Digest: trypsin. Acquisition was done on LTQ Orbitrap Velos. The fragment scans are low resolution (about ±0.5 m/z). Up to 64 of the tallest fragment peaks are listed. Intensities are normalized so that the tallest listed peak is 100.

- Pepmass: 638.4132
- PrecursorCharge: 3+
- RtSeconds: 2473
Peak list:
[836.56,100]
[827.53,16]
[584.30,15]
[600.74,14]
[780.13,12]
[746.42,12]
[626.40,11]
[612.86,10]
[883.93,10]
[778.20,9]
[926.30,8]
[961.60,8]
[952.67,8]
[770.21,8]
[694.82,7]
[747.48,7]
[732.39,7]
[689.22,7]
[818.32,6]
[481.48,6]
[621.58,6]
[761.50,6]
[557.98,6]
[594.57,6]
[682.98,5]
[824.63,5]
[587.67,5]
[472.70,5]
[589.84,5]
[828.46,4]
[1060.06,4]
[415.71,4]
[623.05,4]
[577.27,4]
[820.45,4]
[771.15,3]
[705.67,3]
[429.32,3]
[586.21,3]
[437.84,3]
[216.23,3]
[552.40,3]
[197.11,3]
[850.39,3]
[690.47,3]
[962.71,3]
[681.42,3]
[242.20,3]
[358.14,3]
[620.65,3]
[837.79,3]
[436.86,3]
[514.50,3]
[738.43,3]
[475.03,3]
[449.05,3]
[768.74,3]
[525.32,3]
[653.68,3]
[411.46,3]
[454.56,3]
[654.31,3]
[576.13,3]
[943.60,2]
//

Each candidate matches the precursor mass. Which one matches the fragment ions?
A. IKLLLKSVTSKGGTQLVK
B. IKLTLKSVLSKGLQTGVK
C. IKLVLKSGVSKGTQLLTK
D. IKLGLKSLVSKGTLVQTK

D - IKLGLKSLVSKGTLVQTK.

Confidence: probable
Peaks accounted for:
746.42 → y(7)
961.60 → y(9)
481.48 → y(9)^2+
780.13 → y(15)^2+
836.56 → y(16)^2+
600.74 → y(17)^3+
242.20 → b(2)
525.32 → b(5)
952.67 → b(9)
584.30 → b(11)^2+
612.86 → b(12)^2+
883.93 → b(17)^2+
827.53 → y(16)-18^2+
747.48 → y(7) isotope
962.71 → y(9) isotope